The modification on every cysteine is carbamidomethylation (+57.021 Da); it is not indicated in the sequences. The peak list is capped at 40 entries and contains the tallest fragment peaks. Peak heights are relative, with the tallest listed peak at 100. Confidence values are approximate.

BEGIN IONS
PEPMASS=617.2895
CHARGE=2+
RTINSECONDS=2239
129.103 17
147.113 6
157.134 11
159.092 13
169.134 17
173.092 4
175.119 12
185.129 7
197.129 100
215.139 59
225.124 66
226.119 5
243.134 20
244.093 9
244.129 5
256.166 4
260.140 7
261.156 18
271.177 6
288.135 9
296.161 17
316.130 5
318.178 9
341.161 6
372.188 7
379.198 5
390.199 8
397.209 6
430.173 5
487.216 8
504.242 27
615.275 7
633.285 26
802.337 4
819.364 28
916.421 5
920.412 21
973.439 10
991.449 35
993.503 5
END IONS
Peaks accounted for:
  147.113 y1
  261.156 y2
  390.199 y3
  504.242 y4
  633.285 y5
  819.364 y6
  920.412 y7
  991.449 y8
  243.134 b2
  129.103 y1-H2O
  244.129 y2-NH3
  372.188 y3-H2O
  487.216 y4-NH3
  615.275 y5-H2O
  802.337 y6-NH3
  225.124 b2-H2O
  296.161 b3-H2O
  397.209 b4-H2O
  215.139 a2
  157.134 internal LA-CO
  173.092 internal AT
  185.129 internal LA
  244.093 internal EN
  260.140 internal TW-CO
  288.135 internal TW
  316.130 internal WE
  430.173 internal WEN
  159.092 W immonium
Potential peptides:
1. [+42.0106]-SLATWENENK	very high
Modified residues: acetylation on the N-terminus
Theoretical neutral mass: 1232.5673 Da
Error: -2.3 ppm
Bond coverage: 8 of 9
From protein: Cellular retinoic acid-binding protein 1 (CRABP1, P29762)
Species: Homo sapiens

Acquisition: Species of origin: Homo sapiens. The digestion used trypsin. Fragment ions were generated by HCD.